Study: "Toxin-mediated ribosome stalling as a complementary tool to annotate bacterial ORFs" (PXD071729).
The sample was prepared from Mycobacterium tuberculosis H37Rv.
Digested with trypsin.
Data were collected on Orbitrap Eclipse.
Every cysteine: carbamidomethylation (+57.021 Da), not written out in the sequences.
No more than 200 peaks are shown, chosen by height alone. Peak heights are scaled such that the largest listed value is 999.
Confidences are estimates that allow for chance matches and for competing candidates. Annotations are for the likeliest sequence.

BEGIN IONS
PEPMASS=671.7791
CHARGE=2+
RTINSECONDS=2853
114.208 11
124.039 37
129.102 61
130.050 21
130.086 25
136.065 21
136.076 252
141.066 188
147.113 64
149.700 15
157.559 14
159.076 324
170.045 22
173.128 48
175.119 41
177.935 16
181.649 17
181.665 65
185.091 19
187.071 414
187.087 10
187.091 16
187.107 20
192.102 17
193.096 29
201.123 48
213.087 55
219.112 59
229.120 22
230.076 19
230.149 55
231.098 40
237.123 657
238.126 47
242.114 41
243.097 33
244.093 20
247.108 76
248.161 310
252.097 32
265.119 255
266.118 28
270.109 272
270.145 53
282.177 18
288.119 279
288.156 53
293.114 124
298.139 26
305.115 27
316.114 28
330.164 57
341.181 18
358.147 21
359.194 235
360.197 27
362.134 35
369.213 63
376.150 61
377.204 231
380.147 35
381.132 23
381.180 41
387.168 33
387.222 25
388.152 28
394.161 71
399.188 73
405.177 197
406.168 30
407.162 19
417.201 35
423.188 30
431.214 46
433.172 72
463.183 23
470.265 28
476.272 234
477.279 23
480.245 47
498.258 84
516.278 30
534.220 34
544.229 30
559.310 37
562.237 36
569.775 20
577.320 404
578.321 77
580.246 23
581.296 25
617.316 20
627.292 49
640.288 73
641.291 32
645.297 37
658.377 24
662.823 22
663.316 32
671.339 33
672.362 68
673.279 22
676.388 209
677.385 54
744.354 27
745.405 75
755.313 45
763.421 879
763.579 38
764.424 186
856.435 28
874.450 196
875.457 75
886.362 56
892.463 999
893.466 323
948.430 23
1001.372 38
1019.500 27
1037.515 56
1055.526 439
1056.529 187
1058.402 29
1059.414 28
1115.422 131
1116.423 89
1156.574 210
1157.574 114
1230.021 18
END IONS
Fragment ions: 136.076 [imm. Y], 175.119 [y1], 640.288 [y5], 641.291 [y5 13C], 755.313 [y6], 886.362 [y7], 1001.372 [y8], 1058.402 [y9], 1059.414 [y9 13C], 1115.422 [y10], 1116.423 [y10 13C]
Leading candidate: AGVGGDMDACYAR (highly likely)
PTMs: only the fixed ones
Theoretical neutral mass: 1341.5442 Da
Bonds covered: 7 of 12
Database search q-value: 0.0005
Residues whose order the peaks leave open: A1-V3, A9-A12
Likely interfering peptide: GETYESVTVETK, charge 2, m/z 671.82; its peaks: 147.113 [y1], 187.071 [b2], 248.161 [y2], 288.119 [b3], 377.204 [y3], 476.272 [y4], 577.320 [y5], 676.388 [y6], 763.421 [y7], 892.463 [y8], 1055.526 [y9], 1156.574 [y10]